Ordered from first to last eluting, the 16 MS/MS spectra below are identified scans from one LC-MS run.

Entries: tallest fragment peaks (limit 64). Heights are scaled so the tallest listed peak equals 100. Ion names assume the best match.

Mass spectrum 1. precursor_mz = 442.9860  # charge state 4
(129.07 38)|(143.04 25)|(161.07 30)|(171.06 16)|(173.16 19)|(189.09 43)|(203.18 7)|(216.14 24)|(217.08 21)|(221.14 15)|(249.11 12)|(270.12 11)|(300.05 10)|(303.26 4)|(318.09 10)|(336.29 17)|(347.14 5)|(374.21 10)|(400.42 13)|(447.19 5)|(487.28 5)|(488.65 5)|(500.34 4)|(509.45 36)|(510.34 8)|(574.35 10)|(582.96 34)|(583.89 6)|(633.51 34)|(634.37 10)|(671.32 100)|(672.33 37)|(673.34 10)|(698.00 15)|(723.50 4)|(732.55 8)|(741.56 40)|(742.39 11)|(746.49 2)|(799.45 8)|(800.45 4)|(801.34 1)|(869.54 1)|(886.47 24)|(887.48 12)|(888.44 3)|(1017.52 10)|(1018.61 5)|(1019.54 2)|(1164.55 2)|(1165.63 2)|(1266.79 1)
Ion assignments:
303.26,y2
374.21,y3
487.28,y4
574.35,y5
671.32,y6
336.29,y6^2
799.45,y7
400.42,y7^2
886.47,y8
1017.52,y9
509.45,y9^2
1164.55,y10
582.96,y10^2
633.51,y11^2
698.00,y12^2
741.56,y13^2
189.09,b2
500.34,y9-H2O^2
732.55,y13-H2O^2
488.65,y13-H2O^3
171.06,b2-H2O
270.12,b3-H2O
161.07,a2
347.14,a4
672.33,y6+i
800.45,y7+i
887.48,y8+i
1018.61,y9+i
1165.63,y10+i
ID: STVSETFMSKPSIAKR
Match confidence: near certain, 99%
Precursor mass error: -2.3 ppm | From protein: SLIT-ROBO Rho GTPase-activating protein 2 (Srgap2, Q91Z67) | Organism: Mus musculus

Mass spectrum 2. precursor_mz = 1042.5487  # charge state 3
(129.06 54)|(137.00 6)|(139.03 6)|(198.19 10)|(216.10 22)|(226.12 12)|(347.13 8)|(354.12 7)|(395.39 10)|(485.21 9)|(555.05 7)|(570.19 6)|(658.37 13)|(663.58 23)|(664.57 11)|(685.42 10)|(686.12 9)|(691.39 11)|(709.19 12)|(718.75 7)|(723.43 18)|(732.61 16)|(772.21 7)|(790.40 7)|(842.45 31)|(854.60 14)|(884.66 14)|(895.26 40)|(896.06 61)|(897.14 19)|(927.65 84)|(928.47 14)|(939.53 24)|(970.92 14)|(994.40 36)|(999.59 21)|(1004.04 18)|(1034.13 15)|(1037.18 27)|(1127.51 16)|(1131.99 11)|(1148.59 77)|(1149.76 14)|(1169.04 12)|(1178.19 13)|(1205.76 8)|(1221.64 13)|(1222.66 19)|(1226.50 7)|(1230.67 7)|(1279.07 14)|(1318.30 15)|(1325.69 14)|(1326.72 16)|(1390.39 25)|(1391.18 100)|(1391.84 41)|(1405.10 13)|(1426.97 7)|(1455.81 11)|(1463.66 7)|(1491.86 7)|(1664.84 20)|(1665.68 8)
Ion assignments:
139.03,y2^2
663.58,y12^2
896.06,y16^2
1127.51,y20^2
895.26,y25^3
1390.39,y26^2
927.65,y26^3
347.13,b3
685.42,b7
772.21,b8
129.06,y1-H2O
1325.69,y12 or b25^2
ID: MSKPGAISTPVKHVDDHPPKAVEEVTVEK
Match confidence: very likely, 90%
Precursor mass error: +0.5 ppm | From protein: Tight junction protein 1 (Tjp1, P39447) | Organism: Mus musculus

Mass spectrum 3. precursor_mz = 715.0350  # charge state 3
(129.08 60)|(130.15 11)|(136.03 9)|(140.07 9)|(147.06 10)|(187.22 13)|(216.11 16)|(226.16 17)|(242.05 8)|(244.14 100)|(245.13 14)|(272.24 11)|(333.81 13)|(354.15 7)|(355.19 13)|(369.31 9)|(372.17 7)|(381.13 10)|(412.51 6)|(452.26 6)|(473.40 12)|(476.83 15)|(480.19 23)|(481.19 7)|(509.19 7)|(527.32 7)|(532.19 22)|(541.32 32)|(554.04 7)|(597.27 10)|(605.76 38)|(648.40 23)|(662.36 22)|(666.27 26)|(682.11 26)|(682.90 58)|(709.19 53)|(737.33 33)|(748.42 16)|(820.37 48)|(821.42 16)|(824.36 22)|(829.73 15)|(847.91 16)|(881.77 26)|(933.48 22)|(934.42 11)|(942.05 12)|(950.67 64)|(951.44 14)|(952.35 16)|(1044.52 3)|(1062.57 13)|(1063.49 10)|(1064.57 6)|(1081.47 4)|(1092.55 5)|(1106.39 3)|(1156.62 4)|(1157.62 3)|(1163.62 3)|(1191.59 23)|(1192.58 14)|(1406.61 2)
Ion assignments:
147.06,y1
244.14,y2
372.17,y3
648.40,y5
820.37,y7
933.48,y8
1062.57,y9
1191.59,y10
1406.61,y12
881.77,y15^2
381.13,b3
480.19,b4
666.27,b5
333.81,b5^2
737.33,b6
369.31,b6^2
824.36,b7
952.35,b8
476.83,b8^2
1081.47,b9
541.32,b9^2
605.76,b10^2
662.36,b11^2
748.42,b13^2
829.73,b14^2
129.08,y1-H2O
354.15,y3-H2O
355.19,y3-NH3
1044.52,y9-H2O
216.11,a2
452.26,a4
226.16,y2-H2O or b2-H2O
532.19,y9^2 or b9-H2O^2
597.27,b10-NH3^2 or b10-H2O^2
950.67,y16^2 or b16^2
709.19,parent-H2O^3
136.03,Y immonium
481.19,b4+i
821.42,y7+i
1063.49,y9+i
ID: SRHVWASKEELGDYLQPK
Match confidence: near certain, 99%
Precursor mass error: -1.2 ppm | From protein: Large ribosomal subunit protein mL46 (Mrpl46, Q9EQI8) | Organism: Mus musculus

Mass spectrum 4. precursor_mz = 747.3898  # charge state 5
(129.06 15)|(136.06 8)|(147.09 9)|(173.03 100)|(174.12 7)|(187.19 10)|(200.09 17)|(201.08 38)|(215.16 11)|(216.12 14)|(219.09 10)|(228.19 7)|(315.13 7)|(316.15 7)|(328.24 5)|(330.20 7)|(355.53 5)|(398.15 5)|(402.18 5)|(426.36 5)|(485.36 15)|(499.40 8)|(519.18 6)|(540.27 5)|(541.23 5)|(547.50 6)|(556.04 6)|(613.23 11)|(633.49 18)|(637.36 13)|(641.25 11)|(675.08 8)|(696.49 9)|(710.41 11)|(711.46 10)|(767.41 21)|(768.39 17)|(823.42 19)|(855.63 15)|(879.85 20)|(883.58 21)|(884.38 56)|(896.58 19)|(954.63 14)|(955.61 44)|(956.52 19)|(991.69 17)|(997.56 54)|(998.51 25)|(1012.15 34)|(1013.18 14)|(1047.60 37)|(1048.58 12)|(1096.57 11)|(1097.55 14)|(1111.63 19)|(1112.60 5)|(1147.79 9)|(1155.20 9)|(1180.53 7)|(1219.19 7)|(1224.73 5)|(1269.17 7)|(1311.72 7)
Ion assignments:
147.09,y1
485.36,y4
710.41,y7
767.41,y8
896.58,y9
997.56,y10
499.40,y10^2
1096.57,y11
1224.73,y12
1311.72,y13
1097.55,y33^3
201.08,b2
316.15,b3
187.19,b4^2
1147.79,b24^2
879.85,b27^3
129.06,y1-H2O
173.03,a2
998.51,y10+i
ID: SLDGAAAAESTDRSPRPTSAPAIAQSQVTEGPGAPIKK
Match confidence: very likely, 90%
Precursor mass error: +1.3 ppm | From protein: Protein 4.1 (Epb41, P48193) | Organism: Mus musculus

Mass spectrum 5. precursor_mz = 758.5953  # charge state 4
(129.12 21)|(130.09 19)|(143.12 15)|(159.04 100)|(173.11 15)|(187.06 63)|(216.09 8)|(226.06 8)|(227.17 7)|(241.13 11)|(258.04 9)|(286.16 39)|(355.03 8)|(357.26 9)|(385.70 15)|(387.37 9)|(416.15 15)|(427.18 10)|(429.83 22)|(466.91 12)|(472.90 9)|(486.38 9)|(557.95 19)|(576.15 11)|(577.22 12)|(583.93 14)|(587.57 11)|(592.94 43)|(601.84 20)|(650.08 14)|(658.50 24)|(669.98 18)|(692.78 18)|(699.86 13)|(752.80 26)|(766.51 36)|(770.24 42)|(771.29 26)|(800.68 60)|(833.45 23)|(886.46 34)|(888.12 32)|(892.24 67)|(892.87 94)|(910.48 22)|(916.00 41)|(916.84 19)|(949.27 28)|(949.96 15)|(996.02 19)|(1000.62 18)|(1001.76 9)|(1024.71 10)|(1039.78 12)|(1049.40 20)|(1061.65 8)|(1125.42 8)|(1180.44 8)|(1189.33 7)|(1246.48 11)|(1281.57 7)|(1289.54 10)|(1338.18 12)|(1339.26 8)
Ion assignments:
1049.40,y9
1180.44,y10
692.78,y12^2
800.68,y14^2
1125.42,y19^2
1189.33,y20^2
1246.48,y21^2
1289.54,y22^2
1338.18,y23^2
892.87,y23^3
949.27,y25^3
187.06,b2
286.16,b3
357.26,b4
601.84,b11^2
129.12,y1-H2O
216.09,y2-H2O
159.04,a2
258.04,a3
ID: SVVAPSLEQYKNDESGFMNDDDNKNSK
Match confidence: near certain, 99%
Precursor mass error: +0.3 ppm | From protein: Pro-MCH (Pmch, P56942) | Organism: Mus musculus

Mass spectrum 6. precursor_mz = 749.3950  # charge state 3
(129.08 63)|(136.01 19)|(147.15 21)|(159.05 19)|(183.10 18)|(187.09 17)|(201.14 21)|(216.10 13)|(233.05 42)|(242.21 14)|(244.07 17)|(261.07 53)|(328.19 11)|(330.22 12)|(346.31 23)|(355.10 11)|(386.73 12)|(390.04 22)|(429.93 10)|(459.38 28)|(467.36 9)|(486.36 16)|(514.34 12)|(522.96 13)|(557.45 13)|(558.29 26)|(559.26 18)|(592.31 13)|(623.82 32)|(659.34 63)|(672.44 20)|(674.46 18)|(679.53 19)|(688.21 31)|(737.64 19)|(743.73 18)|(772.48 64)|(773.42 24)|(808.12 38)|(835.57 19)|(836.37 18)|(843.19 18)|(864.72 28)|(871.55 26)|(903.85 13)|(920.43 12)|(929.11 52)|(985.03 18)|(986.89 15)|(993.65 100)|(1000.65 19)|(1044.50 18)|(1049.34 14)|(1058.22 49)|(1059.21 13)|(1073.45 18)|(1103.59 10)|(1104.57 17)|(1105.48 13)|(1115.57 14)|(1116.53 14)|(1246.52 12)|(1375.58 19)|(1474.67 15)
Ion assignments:
147.15,y1
346.31,y3
459.38,y4
659.34,y6
330.22,y6^2
772.48,y7
386.73,y7^2
871.55,y8
1000.65,y9
1115.57,y10
808.12,y14^2
864.72,y15^2
929.11,y16^2
993.65,y17^2
1058.22,y18^2
261.07,b2
390.04,b3
1044.50,b8
522.96,b8^2
1246.52,b10
623.82,b10^2
1375.58,b11
688.21,b11^2
1474.67,b12
129.08,y1-H2O
201.14,y2-NH3
557.45,b9-H2O^2
233.05,a2
558.29,y5 or y10^2
743.73,parent-H2O^3
773.42,y7+i
ID: MEEEIRQQSDEVLTVIKAK
Match confidence: near certain, 99%
Precursor mass error: +0.3 ppm

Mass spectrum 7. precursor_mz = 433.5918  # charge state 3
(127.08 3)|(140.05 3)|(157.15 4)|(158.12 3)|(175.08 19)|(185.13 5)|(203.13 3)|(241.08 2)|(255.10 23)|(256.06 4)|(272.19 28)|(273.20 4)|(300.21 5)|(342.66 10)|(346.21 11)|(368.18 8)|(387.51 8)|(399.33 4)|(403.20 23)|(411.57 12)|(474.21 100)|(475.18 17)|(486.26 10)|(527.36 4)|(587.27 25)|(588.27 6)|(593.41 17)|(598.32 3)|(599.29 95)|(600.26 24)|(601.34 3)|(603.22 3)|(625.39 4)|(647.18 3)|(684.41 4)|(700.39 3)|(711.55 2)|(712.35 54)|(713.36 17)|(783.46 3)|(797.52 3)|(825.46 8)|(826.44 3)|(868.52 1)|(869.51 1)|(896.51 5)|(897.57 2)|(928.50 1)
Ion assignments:
175.08,y1
272.19,y2
403.20,y3
474.21,y4
587.27,y5
700.39,y6
928.50,y8
593.41,y10^2
599.29,b5
300.21,b5^2
712.35,b6
825.46,b7
896.51,b8
157.15,y1-H2O
255.10,y2-NH3
399.33,y7-H2O^2
475.18,y4+i
588.27,y5+i
600.26,b5+i
713.36,b6+i
826.44,b7+i
897.57,b8+i
ID: LTRLDILAMPR
Match confidence: near certain, 99%
Precursor mass error: -0.4 ppm | From protein: Centrosomal protein of 170 kDa protein B (Cep170b, Q80U49) | Organism: Mus musculus

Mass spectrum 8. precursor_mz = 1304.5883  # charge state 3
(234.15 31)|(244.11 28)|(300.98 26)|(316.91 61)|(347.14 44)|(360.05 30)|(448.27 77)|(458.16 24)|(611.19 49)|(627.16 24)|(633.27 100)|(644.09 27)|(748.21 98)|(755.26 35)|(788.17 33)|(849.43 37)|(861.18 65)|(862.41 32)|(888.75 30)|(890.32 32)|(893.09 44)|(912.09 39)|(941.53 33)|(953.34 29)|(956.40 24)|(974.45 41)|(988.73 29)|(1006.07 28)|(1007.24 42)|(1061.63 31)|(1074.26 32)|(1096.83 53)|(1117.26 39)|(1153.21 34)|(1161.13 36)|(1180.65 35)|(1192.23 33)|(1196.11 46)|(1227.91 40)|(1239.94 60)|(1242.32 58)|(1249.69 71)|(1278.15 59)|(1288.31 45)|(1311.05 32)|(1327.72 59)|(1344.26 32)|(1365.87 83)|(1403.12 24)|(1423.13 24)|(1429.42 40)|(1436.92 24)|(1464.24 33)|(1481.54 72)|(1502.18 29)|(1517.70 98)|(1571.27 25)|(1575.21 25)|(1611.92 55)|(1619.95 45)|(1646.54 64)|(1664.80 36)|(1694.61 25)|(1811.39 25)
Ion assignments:
234.15,y2
347.14,y3
448.27,y4
633.27,y6
748.21,y7
861.18,y8
974.45,y9
1061.63,y10
1249.69,y12
316.91,b3
956.40,y9-H2O
ID: DSNMPDSRDDQQQGASLGTSQDNSQTSSLIDGQTLSK
Match confidence: very likely, 90%
Precursor mass error: +1.8 ppm | From protein: Long-chain-fatty-acid--CoA ligase ACSBG1 (Acsbg1, Q99PU5) | Organism: Mus musculus

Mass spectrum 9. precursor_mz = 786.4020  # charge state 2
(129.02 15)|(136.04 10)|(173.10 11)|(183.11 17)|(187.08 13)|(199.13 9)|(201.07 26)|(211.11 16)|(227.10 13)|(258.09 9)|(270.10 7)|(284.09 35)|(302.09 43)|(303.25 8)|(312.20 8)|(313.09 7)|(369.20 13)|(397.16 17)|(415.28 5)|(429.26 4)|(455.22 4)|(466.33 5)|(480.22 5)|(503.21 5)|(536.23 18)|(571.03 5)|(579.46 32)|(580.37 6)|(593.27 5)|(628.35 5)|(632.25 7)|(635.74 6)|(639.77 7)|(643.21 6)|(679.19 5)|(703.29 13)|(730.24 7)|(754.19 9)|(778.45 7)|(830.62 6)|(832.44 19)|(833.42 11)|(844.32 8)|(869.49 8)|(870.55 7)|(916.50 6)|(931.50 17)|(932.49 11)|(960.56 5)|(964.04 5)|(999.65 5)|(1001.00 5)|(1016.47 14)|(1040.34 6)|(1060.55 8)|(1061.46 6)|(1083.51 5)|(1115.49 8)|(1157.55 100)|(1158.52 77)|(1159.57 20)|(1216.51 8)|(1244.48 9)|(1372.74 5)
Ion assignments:
503.21,y4
632.25,y5
703.29,y6
832.44,y7
931.50,y8
466.33,y8^2
1060.55,y9
1157.55,y10
579.46,y10^2
635.74,y11^2
201.07,b2
302.09,b3
415.28,b4
869.49,b8
183.11,b2-H2O
284.09,b3-H2O
397.16,b4-H2O
173.10,a2
833.42,y7+i
932.49,y8+i
1061.46,y9+i
1158.52,y10+i
ID: AETLPEVEAELSQR
Match confidence: near certain, 99%
Precursor mass error: +3.5 ppm | From protein: Liprin-alpha 4 (Ppfia4, B8QI36) | Organism: Mus musculus

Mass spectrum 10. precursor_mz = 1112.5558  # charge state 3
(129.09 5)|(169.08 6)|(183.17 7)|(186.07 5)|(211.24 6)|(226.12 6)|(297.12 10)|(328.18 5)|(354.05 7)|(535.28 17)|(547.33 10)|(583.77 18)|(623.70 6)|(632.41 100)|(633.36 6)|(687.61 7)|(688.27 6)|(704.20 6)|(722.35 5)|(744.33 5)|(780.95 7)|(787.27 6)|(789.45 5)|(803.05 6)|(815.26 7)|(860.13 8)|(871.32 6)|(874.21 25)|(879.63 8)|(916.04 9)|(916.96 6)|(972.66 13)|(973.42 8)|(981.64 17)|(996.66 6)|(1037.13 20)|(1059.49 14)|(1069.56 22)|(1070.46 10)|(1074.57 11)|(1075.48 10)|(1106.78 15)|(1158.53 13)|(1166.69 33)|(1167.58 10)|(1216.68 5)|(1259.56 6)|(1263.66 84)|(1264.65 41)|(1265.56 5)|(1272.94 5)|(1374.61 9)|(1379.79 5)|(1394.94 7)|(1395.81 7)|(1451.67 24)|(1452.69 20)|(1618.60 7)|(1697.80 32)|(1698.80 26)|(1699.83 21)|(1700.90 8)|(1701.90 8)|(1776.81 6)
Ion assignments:
226.12,y4^2
547.33,y5
1069.56,y10
535.28,y10^2
1166.69,y11
583.77,y11^2
1263.66,y12
632.41,y12^2
981.64,y19^2
744.33,b6
1059.49,b9
1158.53,b10
1259.56,b11
1374.61,b12
1618.60,b14
1776.81,b16
1037.13,b19^2
972.66,y9 or y19-H2O^2
1106.78,parent-H2O^3
1070.46,y10+i
1167.58,y11+i
1264.65,y12+i
ID: FPVREDLSDVTDEDTGPAQPPPPSKLPGAFR
Match confidence: near certain, 99%
Precursor mass error: -0.4 ppm | From protein: Rab-like protein 6 (Rabl6, Q5U3K5) | Organism: Mus musculus

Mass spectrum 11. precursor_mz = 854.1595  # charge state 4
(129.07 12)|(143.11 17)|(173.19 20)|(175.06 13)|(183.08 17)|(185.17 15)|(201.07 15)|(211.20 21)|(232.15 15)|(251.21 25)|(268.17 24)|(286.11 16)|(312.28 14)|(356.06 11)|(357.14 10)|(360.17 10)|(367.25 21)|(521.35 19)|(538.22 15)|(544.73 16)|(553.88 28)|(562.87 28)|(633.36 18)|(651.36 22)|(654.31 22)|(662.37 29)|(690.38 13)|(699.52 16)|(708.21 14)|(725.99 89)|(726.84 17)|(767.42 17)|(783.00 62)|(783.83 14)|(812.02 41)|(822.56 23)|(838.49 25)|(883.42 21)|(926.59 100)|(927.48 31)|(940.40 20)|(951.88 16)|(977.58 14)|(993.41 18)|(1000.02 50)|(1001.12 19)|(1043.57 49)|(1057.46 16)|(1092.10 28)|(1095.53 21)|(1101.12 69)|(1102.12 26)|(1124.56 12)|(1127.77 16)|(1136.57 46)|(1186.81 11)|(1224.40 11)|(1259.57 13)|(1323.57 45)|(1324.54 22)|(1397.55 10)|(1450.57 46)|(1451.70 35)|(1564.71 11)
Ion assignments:
175.06,y1
232.15,y2
360.17,y3
654.31,y5
767.42,y6
838.49,y7
1095.53,y9
1450.57,y12
725.99,y12^2
1564.71,y13
783.00,y13^2
883.42,y15^2
926.59,y16^2
1000.02,y17^2
1043.57,y18^2
1101.12,y19^2
1136.57,y20^2
251.21,b2
538.22,b5
651.36,b6
940.40,b9
521.35,b10^2
1092.10,y19-H2O^2
633.36,b6-H2O
1124.56,b11-H2O
1397.55,b14-H2O
1224.40,b23^2 or y10
1451.70,y12+i
ID: LHSLSISSDTTADSFSSLNPEEQEALYMKGR
Match confidence: near certain, 99%
Precursor mass error: -0.1 ppm | From protein: Oxysterol-binding protein (Osbpl7, A2A716) | Organism: Mus musculus

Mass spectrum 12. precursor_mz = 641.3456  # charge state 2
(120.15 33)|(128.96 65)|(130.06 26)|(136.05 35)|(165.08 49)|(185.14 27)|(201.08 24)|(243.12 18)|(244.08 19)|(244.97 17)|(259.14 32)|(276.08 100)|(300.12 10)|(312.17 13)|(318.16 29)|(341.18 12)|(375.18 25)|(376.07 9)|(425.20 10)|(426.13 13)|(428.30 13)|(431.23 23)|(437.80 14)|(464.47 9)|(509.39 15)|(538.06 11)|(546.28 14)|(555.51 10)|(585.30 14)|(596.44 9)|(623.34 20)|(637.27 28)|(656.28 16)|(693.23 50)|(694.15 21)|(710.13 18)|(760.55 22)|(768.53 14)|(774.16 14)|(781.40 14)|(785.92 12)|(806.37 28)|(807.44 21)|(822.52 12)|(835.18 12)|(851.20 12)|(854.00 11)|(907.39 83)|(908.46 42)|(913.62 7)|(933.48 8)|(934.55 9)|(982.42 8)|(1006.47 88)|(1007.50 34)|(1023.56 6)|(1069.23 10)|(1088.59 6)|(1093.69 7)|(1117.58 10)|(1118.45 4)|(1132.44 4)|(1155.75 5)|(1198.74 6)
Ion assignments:
318.16,y4
431.23,y5
546.28,y6
693.23,y7
806.37,y8
907.39,y9
1006.47,y10
276.08,b2
375.18,b3
128.96,y1-H2O
243.12,y3-H2O
244.08,y3-NH3
300.12,y4-H2O
259.14,b2-NH3
1117.58,y11-NH3 or b11-H2O
694.15,y7+i
908.46,y9+i
1007.50,y10+i
ID: FQVTIFDLGGGK
Match confidence: near certain, 99%
Precursor mass error: +0.1 ppm | From protein: ADP-ribosylation factor-like protein 13B (Arl13b, Q640N2) | Organism: Mus musculus

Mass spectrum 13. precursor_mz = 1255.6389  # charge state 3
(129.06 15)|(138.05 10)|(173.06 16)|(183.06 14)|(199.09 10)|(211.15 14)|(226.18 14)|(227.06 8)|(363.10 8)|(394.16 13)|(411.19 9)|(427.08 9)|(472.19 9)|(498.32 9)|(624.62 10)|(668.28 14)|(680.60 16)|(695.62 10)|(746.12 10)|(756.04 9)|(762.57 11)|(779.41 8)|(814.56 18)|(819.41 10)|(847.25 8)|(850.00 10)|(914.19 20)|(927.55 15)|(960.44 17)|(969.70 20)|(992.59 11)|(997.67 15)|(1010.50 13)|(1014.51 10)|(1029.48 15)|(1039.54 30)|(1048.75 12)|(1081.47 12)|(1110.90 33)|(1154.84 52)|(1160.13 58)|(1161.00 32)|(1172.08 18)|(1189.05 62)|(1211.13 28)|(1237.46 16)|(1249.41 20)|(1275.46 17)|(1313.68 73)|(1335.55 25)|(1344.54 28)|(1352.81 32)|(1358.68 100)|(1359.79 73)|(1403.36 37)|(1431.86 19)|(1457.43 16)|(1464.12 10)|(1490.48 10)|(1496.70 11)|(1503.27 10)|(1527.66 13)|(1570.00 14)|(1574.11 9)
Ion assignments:
1335.55,y14
668.28,y14^2
762.57,y16^2
969.70,y20^2
1110.90,y23^2
1154.84,y24^2
1211.13,y25^2
1403.36,y29^2
1570.00,y31^2
1189.05,y35^3
427.08,b4
1344.54,b12
1457.43,b13
129.06,y1-H2O
183.06,b2-H2O
1029.48,b9-H2O
173.06,a2
960.44,b8 or y20-H2O^2
ID: SLPESLM[Oxidation]WSPSLISPSVPSTESTPSPKPGAAEAPSVK
Match confidence: very likely, 90%
Precursor mass error: +2.2 ppm | From protein: Neurocan core protein (Ncan, P55066) | Organism: Mus musculus

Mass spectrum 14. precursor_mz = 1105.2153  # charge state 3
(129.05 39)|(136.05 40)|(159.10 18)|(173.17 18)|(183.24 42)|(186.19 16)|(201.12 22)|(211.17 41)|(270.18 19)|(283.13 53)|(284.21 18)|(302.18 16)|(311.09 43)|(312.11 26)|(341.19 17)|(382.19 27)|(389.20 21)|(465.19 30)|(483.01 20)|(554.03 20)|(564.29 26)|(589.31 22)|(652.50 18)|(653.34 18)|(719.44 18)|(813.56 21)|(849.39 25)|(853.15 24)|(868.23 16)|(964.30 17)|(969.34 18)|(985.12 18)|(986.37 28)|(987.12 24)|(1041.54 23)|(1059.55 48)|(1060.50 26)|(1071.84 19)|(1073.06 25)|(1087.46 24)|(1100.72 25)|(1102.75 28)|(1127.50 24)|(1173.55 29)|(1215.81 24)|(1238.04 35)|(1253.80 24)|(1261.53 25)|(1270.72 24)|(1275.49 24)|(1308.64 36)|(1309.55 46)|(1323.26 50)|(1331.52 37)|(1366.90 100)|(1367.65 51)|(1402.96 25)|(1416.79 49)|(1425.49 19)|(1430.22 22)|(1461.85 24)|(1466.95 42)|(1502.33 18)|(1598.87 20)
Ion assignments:
389.20,y4
589.31,y6
849.39,y8
1059.55,y10
1173.55,y11
1331.52,y13
1071.84,y20^2
1215.81,y23^2
1323.26,y26^2
1366.90,y27^2
1466.95,y29^2
1502.33,y30^2
311.09,b2
382.19,b3
129.05,y1-H2O
201.12,y2-NH3
1041.54,y10-H2O
465.19,b4-H2O
564.29,b5-H2O
283.13,a2
136.05,Y immonium
1060.50,y10+i
ID: YFATVSGSASEANVEEKVLASNPIMESIGNAK
Match confidence: very likely, 90%
Precursor mass error: +1.7 ppm | From protein: Unconventional myosin-Va (Myo5a, Q99104) | Organism: Mus musculus

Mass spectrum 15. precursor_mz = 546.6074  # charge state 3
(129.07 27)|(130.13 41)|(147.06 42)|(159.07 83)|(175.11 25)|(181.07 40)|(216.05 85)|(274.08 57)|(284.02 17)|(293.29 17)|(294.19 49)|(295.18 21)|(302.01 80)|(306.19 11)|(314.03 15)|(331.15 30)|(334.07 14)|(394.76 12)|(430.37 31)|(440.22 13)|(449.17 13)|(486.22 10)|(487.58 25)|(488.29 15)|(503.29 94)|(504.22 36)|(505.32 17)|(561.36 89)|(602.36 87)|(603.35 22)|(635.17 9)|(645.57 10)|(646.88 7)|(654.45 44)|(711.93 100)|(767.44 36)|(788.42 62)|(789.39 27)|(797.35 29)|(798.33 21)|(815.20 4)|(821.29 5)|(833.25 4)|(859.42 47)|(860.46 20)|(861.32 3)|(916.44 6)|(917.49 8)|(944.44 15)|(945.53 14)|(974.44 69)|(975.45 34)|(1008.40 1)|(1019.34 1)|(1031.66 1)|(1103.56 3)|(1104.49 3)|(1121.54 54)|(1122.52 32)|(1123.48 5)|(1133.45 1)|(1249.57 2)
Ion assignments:
175.11,y1
503.29,y4
602.36,y5
788.42,y6
394.76,y6^2
859.42,y7
430.37,y7^2
974.44,y8
487.58,y8^2
1121.54,y9
561.36,y9^2
654.45,y10^2
711.93,y11^2
216.05,b2
331.15,b3
486.22,y4-NH3
1103.56,y9-H2O
1104.49,y9-NH3
314.03,b3-NH3
833.25,b7-NH3
1019.34,b8-NH3
159.07,W immonium
504.22,y4+i
603.35,y5+i
789.39,y6+i
860.46,y7+i
975.45,y8+i
1122.52,y9+i
ID: SQDWFDAWVSKLR
Match confidence: near certain, 99%
Precursor mass error: +0.4 ppm | From protein: Oxysterol-binding protein-related protein 6 (Osbpl6, Q8BXR9) | Organism: Mus musculus

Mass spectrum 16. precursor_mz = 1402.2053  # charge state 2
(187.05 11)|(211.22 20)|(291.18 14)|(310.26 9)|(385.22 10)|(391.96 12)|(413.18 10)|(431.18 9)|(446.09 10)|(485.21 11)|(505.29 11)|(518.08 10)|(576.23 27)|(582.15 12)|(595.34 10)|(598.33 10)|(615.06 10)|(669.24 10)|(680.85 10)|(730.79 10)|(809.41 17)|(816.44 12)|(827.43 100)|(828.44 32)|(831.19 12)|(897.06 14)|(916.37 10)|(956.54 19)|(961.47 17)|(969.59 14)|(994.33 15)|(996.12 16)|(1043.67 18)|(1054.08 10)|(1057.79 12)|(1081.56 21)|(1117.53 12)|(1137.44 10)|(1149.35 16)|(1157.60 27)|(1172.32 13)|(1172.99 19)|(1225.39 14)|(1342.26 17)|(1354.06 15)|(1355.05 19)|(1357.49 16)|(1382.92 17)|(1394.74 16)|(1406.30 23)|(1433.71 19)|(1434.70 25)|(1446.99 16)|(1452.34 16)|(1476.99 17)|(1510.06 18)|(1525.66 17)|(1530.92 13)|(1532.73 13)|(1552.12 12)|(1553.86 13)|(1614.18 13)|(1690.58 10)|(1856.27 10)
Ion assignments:
291.18,y3
505.29,y5
576.23,y6
827.43,y9
956.54,y10
1043.67,y11
1157.60,y12
1433.71,y14
1532.73,y15
187.05,y2-NH3
809.41,y9-H2O
828.44,y9+i
ID: TEAVSPTVSQLSAVFENSEPPGALTSGK
Match confidence: very likely, 90%
Precursor mass error: +1.3 ppm | From protein: Neurabin-1 (Ppp1r9a, H3BJD6) | Organism: Mus musculus

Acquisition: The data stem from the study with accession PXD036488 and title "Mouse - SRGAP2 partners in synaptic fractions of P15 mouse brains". Source organism: Mus musculus. The study identifies proteins that form complexes with SRGAP2 in developing synapses. The sample: strain: Swiss; material: brain synaptic membrane fraction; time: postnatal day 15; extract: co-immunoprecipitation, on-bead tryptic digest. For digestion, trypsin was used. Acquisition details: instrument Orbitrap Fusion, fragmentation HCD. Fragment m/z values are accurate only to about 0.5.